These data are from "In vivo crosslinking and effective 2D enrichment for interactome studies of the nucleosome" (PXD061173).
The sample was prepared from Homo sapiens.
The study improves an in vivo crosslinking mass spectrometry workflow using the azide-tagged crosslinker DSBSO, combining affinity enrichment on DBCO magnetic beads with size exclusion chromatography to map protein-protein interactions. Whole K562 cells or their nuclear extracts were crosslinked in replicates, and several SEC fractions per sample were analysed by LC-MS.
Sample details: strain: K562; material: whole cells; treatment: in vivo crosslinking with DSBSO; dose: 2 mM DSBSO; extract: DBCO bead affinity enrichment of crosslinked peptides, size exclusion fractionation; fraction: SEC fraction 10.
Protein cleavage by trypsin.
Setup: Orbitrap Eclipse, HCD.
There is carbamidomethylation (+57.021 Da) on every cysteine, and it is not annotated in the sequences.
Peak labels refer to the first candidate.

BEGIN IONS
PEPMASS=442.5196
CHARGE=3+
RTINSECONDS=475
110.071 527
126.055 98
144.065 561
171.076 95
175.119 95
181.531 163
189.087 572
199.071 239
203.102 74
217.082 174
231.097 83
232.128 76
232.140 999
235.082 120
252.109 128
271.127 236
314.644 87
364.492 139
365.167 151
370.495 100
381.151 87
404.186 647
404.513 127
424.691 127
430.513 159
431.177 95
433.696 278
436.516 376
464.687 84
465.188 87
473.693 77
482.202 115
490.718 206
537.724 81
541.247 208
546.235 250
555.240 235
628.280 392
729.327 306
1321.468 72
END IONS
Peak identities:
  232.140 y2
  404.186 y4
  189.087 a2
  110.071 imm H
  628.280 y6
  436.516 precursor-18^3
  729.327 y7
  433.696 y8^2
  546.235 y10-18^2
  199.071 b2-18
  271.127 y5^2
  555.240 y10^2
  541.247 y5
  490.718 y9^2
  217.082 b2
  365.167 y7^2
  252.109 internal NH
  424.691 y8-18^2
  482.202 y9-17^2
  370.495 y10^3
  175.119 y1
  314.644 y6^2
  381.151 internal ENH
  231.097 internal TE
  203.102 internal TE-28
Leading candidate: DTENHTSHGDGR [very high]
Calculated mass: 1324.5392 Da
Error: -1.7 ppm
Share of listed intensity explained: 77%
Protein match: MAP/microtubule affinity-regulating kinase 3 (MARK3, P27448)
Taxon: Homo sapiens
Precursor neutral mass: 1324.537 Da
Order not shown by the fragments: D1-T2, G9-D10